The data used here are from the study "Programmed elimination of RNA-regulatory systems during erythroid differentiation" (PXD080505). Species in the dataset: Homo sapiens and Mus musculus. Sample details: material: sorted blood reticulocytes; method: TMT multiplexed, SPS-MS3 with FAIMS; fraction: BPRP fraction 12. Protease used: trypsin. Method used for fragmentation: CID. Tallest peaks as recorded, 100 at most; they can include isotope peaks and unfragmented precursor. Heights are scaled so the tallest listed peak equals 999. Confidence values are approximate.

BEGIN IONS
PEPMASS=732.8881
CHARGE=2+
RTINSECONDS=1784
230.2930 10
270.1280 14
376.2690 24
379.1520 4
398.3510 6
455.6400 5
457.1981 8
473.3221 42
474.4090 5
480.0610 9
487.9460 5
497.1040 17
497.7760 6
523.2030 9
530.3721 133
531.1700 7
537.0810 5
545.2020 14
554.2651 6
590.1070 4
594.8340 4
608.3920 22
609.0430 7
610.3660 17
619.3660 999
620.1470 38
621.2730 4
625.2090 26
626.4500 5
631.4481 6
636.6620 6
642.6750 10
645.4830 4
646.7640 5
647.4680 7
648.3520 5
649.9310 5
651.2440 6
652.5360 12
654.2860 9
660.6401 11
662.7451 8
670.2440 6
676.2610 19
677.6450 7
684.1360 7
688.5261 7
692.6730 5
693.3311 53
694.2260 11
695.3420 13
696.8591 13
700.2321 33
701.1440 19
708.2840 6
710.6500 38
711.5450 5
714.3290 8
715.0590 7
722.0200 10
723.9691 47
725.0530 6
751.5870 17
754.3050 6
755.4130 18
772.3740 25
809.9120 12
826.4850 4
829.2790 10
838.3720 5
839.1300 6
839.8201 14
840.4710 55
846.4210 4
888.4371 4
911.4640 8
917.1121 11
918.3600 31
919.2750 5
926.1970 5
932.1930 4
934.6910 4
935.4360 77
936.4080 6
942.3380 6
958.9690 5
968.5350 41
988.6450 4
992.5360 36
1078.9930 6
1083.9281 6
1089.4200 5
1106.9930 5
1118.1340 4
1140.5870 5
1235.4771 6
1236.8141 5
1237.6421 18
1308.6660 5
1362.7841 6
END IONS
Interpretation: INPGDGAFYGPK(+229.16) (strong)
Mods: a TMT 6/10/11-plex tag on K12
Bond coverage: 9 of 11
Measured neutral mass: 1463.762 Da
Fragment annotation: 376.2690 [y1], 473.3221 [y2], 554.2651 [b6], 772.3740 [b8], 840.4710 [y5], 918.3600 [b9-NH3], 935.4360 [b9], 968.5350 [y7], 1140.5870 [y9], 1237.6421 [y10]